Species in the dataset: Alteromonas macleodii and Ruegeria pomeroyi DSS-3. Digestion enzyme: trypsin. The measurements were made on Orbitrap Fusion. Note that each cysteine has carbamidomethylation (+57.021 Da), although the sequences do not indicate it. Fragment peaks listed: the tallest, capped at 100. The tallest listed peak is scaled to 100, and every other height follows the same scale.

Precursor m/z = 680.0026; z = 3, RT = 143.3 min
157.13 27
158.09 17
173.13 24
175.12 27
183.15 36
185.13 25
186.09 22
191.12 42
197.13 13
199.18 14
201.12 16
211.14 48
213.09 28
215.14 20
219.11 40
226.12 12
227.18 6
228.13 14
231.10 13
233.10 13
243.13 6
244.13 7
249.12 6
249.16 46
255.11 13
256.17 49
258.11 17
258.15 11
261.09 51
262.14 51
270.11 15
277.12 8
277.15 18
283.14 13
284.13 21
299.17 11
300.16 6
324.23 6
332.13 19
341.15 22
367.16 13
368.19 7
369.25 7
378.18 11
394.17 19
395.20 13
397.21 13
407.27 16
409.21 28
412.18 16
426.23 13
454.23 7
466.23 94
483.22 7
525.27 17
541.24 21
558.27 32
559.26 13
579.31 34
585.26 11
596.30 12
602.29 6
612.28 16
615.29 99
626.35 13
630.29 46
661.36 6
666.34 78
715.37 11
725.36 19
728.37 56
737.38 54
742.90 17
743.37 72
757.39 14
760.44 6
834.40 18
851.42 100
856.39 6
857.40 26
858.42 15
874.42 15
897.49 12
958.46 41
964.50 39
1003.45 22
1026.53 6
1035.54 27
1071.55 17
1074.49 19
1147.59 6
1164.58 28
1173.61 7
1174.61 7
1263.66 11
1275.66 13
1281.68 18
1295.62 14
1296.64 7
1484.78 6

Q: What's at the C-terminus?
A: Lysine (K).

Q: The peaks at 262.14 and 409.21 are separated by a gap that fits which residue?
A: The residue matching the gap of 147.07 is phenylalanine (F), residue mass 147.07.

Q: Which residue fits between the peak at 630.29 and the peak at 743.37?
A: The two peaks differ by 113.08; this matches leucine or isoleucine (L/I), residue mass 113.08.

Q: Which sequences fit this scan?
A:
- FAAGPDAIMEAINASIGFDK (very high, 99%)

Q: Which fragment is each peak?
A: 191.12 -> a2, 219.11 -> b2, 226.12 -> internal AGP, 244.13 -> y2-H2O, 258.15 -> internal SIG, 262.14 -> y2, 270.11 -> internal GPD, 284.13 -> internal PDA, 299.17 -> internal AIN, 300.16 -> internal DAI, 332.13 -> internal MEA, 341.15 -> internal AGPD, 397.21 -> internal PDAI, 409.21 -> y3, 466.23 -> y4, 541.24 -> b6-H2O, 579.31 -> y5, 602.29 -> a7, 612.28 -> b7-H2O, 630.29 -> b7, 666.34 -> y6, 715.37 -> a8, 725.36 -> b8-H2O, 737.38 -> y7, 743.37 -> b8, 834.40 -> y8-NH3, 851.42 -> y8, 856.39 -> b9-H2O, 874.42 -> b9, 964.50 -> y9, 1003.45 -> b10, 1035.54 -> y10, 1074.49 -> b11, 1164.58 -> y11, 1295.62 -> y12
Likely also present: AALLADAMPLLTELGYYGR, charge 3, m/z 680.03; its peaks: 175.12 -> y1, 256.17 -> b3, 369.25 -> b4, 395.20 -> y3, 558.27 -> y4, 615.29 -> y5, 728.37 -> y6, 757.39 -> b8, 958.46 -> y8, 1071.55 -> y9, 1281.68 -> y11